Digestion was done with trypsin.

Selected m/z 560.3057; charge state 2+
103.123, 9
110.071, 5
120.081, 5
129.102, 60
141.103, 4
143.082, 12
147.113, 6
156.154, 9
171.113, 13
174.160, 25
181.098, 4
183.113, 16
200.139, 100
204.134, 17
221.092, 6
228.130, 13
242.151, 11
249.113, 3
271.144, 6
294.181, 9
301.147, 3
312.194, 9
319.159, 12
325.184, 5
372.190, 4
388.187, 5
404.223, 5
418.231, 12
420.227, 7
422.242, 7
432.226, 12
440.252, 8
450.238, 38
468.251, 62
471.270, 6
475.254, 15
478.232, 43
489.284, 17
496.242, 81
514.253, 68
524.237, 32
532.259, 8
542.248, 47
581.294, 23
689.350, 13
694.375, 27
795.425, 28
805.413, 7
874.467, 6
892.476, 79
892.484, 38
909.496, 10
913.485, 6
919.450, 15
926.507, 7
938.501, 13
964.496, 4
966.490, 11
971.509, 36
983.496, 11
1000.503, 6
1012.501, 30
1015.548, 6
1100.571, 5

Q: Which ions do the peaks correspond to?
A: 129.102 (y1-H2O) | 147.113 (y1) | 200.139 (a2) | 204.134 (y2) | 228.130 (b2) | 294.181 (internal-LPT-H2O) | 301.147 (y3-H2O) | 312.194 (internal-LPT) | 319.159 (y3) | 325.184 (b3) | 418.231 (y4) | 475.254 (internal-PTLY) | 581.294 (y5) | 689.350 (internal-PTLYVD) | 694.375 (y6) | 795.425 (y7) | 874.467 (y8-H2O) | 892.476 (y8)

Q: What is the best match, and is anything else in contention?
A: NLPTLYVDGK
Confidence: confident, 99%
Also possible: nothing close